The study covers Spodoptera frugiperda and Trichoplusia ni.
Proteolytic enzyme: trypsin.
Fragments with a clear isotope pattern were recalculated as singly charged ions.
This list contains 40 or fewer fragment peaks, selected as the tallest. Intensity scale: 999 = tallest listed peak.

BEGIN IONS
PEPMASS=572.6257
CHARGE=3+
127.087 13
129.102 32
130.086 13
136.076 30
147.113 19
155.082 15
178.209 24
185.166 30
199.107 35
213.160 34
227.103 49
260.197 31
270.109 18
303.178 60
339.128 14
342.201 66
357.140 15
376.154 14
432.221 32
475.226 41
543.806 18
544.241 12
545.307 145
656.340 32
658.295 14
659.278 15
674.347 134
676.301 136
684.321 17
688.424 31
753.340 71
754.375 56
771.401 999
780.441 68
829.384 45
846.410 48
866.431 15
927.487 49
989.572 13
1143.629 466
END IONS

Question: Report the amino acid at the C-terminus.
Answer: R, that is, arginine.

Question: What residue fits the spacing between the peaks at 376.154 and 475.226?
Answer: Gap: 99.072 | Match: valine (V) | Residue mass: 99.068

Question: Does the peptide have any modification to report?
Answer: Yes, it carries oxidation on M2.

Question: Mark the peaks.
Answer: [(303.178, "y2 +QR"), (432.221, "y3 +E"), (545.307, "y4 +I"), (674.347, "y5 +E"), (771.401, "y6 +P"), (927.487, "y8 +GV"), (376.154, "b3 +LM[Oxidation]D"), (475.226, "b4 +V"), (676.301, "b6 +SN"), (846.410, "b8 +LG"), (656.340, "y5-18"), (754.375, "y6-17"), (544.241, "b5-18"), (658.295, "b6-18"), (659.278, "b6-17"), (829.384, "b8-17"), (199.107, "internal-PE-28"), (227.103, "internal-PE")]

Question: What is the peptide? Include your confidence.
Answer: LM[Oxidation]DVSNLGVPEIEQR
Est. probability: 0.99
Could also be: n/a

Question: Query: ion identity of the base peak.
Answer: mz=771.401; ion=y6; description=the last 6 residues (PEIEQR), charge 1+

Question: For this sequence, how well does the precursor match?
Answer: A theoretical m/z of 572.6259 puts the error at -0.4 ppm.